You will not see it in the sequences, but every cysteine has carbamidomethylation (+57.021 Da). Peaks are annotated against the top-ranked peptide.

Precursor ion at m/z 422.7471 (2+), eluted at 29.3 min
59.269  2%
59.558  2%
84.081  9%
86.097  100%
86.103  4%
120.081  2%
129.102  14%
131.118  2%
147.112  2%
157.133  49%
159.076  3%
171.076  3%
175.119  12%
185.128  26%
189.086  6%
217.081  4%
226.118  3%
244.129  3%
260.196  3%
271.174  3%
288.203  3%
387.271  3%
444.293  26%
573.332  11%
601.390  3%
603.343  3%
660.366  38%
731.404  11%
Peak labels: 86.097 (imm. L/I), 157.133 (a2), 159.076 (AS internal), 175.119 (y1), 185.128 (b2), 189.086 (SE-CO internal), 217.081 (SE internal), 271.174 (y2-NH3), 288.203 (y2), 387.271 (y3), 444.293 (y4), 573.332 (y5), 660.366 (y6), 731.404 (y7)
Peptide call: LASEGVIR
Reliability: 99%
Alternative assignments: none in contention
PTMs: none | Molecular formula: C36H65N11O12 | Matched intensity: 84% | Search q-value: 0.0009 | Measured neutral mass: 843.480 Da | Residues the ladder does not order: none

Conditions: The sample was sourced from Microbacterium sp. Recorded for this sample: strain: Viu2A. The proteins underwent trypsin digestion. Acquired on Q Exactive HF.